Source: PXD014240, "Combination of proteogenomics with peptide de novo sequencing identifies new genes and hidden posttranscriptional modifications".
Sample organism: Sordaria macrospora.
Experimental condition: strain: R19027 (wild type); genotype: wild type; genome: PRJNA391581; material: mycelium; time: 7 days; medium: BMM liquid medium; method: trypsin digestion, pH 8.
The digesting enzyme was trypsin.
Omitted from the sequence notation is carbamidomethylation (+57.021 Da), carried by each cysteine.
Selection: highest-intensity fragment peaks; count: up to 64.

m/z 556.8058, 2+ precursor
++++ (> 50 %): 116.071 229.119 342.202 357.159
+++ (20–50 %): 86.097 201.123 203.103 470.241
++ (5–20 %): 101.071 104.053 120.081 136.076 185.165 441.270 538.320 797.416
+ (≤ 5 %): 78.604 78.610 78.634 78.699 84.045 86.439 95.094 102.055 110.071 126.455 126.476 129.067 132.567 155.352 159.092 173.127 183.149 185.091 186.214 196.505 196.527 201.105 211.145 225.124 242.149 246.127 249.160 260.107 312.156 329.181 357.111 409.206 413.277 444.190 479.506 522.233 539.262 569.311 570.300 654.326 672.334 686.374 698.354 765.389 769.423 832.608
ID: VELVPMQLSP
Confidence: firm, 99%
Modifications: none
Molecular formula: C50H85N11O15S
Calculated monoisotopic mass: 1111.5947 Da
Precursor error: +2.1 ppm
Explained intensity: 82%
Backbone bonds with an ion: 7 of 9
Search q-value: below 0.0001
Taxon: Sordaria macrospora
Measured neutral mass: 1111.597 Da
Residues whose order the peaks leave open: V1-E2, M6-Q7
Identified fragments:
- 84.05: immonium E-H2O
- 86.10: immonium L/I
- 101.07: immonium Q
- 102.06: immonium E
- 104.05: immonium M
- 116.07: y1
- 185.09: y2-H2O
- 201.12: a2
- 203.10: y2
- 229.12: b2
- 242.15: int(QL)
- 260.11: int(MQ)
- 329.18: int(QLS)
- 342.20: b3
- 357.16: int(PMQ)
- 413.28: a4
- 441.27: b4
- 470.24: int(PMQL)
- 538.32: b5
- 654.33: y6-H2O
- 672.33: y6
- 769.42: a7
- 797.42: b7